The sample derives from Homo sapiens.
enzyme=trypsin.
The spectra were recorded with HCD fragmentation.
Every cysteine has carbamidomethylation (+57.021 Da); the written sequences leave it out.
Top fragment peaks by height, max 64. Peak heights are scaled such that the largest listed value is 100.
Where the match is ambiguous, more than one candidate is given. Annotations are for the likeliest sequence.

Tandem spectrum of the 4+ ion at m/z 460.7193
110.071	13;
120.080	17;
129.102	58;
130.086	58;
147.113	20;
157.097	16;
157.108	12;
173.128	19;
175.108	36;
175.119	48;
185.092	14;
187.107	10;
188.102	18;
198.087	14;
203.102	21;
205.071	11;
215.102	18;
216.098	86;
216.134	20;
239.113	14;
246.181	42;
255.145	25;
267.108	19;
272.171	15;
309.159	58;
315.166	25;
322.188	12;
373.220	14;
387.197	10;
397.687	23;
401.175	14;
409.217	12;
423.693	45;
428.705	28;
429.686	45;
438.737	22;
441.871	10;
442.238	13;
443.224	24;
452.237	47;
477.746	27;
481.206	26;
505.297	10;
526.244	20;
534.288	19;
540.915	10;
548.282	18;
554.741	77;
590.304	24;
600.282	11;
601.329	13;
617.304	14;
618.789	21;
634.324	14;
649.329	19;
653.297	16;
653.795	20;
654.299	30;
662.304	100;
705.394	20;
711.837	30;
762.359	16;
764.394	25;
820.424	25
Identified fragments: y1+ +R (175.12), y5+ (617.30), y5++ (309.16), y7++ +NN(deam) (423.69), y8++ +D (481.21), y9++ +F (554.74), y10++ +K (618.79), y11++ +S (662.30), y11+++ (441.87), y12++ +V (711.84), y13++ +T (762.36), b2+ +TT (203.10), y1-H2O+ (157.11), y5-NH3+ (600.28), y11-H2O++ (653.30), y11-NH3++ (653.80), b2-H2O+ (185.09), a2+ (175.11), int(NTV) (315.17), imm(F) (120.08), y11-NH3++ M+1 (654.30)
Potential peptides: {"TTNTVSKFDNN(deam)GNRDR": "strong, 95%"}
Modified residues: deamidation on N11
Molecular formula: C73H118N26O30
Precursor mass error: -1.4 ppm
Intensity explained: 40%
Source protein: Protein kinase C beta type (PRKCB, P05771)
Residues the ladder does not order: N10-N11, G12-D15